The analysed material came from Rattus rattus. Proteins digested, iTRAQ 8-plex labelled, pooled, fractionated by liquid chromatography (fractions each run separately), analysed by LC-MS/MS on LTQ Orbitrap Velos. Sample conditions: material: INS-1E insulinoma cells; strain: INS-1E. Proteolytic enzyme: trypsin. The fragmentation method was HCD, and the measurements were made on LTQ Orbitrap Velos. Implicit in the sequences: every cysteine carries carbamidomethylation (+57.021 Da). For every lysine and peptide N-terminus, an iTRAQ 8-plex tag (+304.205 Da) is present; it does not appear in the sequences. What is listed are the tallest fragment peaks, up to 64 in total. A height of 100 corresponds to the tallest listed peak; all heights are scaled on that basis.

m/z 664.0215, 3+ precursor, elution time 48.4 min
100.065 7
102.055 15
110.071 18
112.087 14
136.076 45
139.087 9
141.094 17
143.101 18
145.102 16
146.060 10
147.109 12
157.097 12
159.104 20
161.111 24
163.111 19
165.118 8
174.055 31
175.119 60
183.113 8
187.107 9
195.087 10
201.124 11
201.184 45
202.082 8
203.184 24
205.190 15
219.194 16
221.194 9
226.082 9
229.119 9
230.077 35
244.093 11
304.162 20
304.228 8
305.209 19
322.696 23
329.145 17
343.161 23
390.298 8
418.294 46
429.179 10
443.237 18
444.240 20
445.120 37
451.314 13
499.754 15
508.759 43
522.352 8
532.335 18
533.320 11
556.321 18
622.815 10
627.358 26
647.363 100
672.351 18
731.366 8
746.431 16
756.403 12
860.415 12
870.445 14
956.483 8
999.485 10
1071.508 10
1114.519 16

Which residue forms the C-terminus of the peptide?
R (arginine).

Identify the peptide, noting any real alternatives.
- INDVLDENEALRER | 99%

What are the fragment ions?
imm. E 102.055
imm. R-NH3 112.087
y1+ 175.119
internal-LD-CO 201.124
internal-ND-CO 202.082
internal-EN-H2O 226.082
internal-LD 229.119
internal-ND 230.077
internal-EN 244.093
y2+ 304.162
tag ion 305.209
y5++ 322.696
internal-NDV 329.145
a1+ 390.298
b1+ 418.294
y3-NH3+ 443.237
y7++ 444.240
y8-H2O++ 499.754
y8++ 508.759
b2+ 532.335
y4-NH3+ 556.321
y10++ 622.815
y5-NH3+ 627.358
b3+ 647.363
y11++ 672.351
b4+ 746.431
y6-NH3+ 756.403
y7-NH3+ 870.445
y8-NH3+ 999.485
y9-NH3+ 1114.519